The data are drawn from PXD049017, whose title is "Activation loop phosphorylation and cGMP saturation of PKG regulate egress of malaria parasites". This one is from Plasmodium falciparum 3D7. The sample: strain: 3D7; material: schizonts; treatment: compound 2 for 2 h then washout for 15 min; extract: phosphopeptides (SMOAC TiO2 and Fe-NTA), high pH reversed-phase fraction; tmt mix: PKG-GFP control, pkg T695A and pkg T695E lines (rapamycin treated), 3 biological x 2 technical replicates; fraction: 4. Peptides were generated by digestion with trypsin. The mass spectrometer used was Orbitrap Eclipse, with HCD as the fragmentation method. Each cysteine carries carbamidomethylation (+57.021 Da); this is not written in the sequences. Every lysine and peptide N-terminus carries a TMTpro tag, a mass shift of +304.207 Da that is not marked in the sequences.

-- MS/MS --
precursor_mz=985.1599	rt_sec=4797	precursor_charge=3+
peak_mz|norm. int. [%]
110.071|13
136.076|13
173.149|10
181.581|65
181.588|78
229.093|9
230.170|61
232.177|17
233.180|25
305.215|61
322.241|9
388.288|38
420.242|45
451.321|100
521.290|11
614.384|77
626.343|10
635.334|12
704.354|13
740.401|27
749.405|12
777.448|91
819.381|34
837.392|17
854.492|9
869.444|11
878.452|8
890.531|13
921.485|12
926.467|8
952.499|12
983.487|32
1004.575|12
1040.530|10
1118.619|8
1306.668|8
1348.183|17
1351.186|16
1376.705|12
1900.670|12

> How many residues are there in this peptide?
16 residues in total.

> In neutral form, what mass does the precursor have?
2952.458 Da; that is (m/z − 1.00728) times 3.

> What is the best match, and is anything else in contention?
DTNS(ph)DKIDEENNIYYK, 99%

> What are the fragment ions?
| m/z | ion |
|---|---|
| 451.321 | y1 +K |
| 614.384 | y2 +Y |
| 777.448 | y3 +Y |
| 890.531 | y4 +I |
| 1004.575 | y5 +N |
| 1118.619 | y6 +N |
| 1376.705 | y8 +EE |
| 420.242 | b1 +D |
| 521.290 | b2 +T |
| 635.334 | b3 +N |
| 704.354 | b4-H3PO4 |
| 819.381 | b5-H3PO4 |
| 626.343 | b6-H3PO4++ |
| 740.401 | b8-H3PO4++ |
| 869.444 | b10-H3PO4++ |
| 926.467 | b11-H3PO4++ |
| 983.487 | b12-H3PO4++ |
| 952.499 | parent-H3PO4+++ |
| 229.093 | internal NN |
| 136.076 | immonium Y |
| 305.215 | whole tag |

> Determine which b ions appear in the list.
b1, b2 and b3.